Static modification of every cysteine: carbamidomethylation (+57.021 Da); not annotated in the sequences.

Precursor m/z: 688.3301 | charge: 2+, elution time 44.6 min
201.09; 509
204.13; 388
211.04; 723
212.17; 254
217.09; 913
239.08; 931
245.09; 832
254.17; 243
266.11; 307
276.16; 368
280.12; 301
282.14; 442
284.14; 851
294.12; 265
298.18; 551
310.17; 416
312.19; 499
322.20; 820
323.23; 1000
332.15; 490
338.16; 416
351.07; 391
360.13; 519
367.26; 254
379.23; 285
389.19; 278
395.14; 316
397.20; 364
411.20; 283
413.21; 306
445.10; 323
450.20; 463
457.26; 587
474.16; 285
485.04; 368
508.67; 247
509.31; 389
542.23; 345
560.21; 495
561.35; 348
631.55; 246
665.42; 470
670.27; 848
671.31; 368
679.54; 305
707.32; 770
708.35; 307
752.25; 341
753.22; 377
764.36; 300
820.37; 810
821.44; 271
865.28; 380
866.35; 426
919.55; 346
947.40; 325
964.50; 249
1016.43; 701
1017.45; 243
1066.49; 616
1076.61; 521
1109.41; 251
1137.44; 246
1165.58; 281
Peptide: DEDPVLFFEHK
ID confidence: 0.99
Formula: C64H90N14O20 | Calculated mass: 1374.6456 Da | Share of listed intensity explained: 34% | Protein match: 2-oxoisovalerate dehydrogenase subunit beta (bfmBAB, P37941) | Position in protein: 164-174 | Protein's organism: Bacillus subtilis | Residues whose order the peaks leave open: D1-E2, H10-K11
Annotated peaks:
201.09; 509 ?
204.13; 388 ?
211.04; 723 ?
212.17; 254 ?
217.09; 913 a2
239.08; 931 ?
245.09; 832 b2
254.17; 243 ?
266.11; 307 y2-H2O
276.16; 368 ?
280.12; 301 ?
282.14; 442 ?
284.14; 851 y2
294.12; 265 ?
298.18; 551 ?
310.17; 416 ?
312.19; 499 ?
322.20; 820 ?
323.23; 1000 ?
332.15; 490 a3
338.16; 416 ?
351.07; 391 ?
360.13; 519 b3
367.26; 254 ?
379.23; 285 ?
389.19; 278 ?
395.14; 316 ?
397.20; 364 ?
411.20; 283 y6^2
413.21; 306 y3
445.10; 323 ?
450.20; 463 ?
457.26; 587 b4
474.16; 285 ?
485.04; 368 ?
508.67; 247 y8^2
509.31; 389 ?
542.23; 345 ?
560.21; 495 y4
561.35; 348 ?
631.55; 246 ?
665.42; 470 ?
670.27; 848 ?
671.31; 368 ?
679.54; 305 precursor-H2O^2
707.32; 770 y5
708.35; 307 y5 iso1
752.25; 341 ?
753.22; 377 ?
764.36; 300 ?
820.37; 810 y6
821.44; 271 y6 iso1
865.28; 380 ?
866.35; 426 ?
919.55; 346 y7
947.40; 325 ?
964.50; 249 ?
1016.43; 701 y8
1017.45; 243 y8 iso1
1066.49; 616 ?
1076.61; 521 ?
1109.41; 251 ?
1137.44; 246 ?
1165.58; 281 ?

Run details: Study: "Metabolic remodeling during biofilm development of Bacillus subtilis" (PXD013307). The sample originates from Bacillus subtilis subsp. subtilis NCIB 3610 = ATCC 6051 = DSM 10. Experimental condition: strain: NCIB 3610; material: pellicle biofilm cells; time: 32 h. Enzymatic digestion was performed using trypsin. How were the ions fragmented? By HCD. Expect fragment mass errors of up to 0.5 m/z.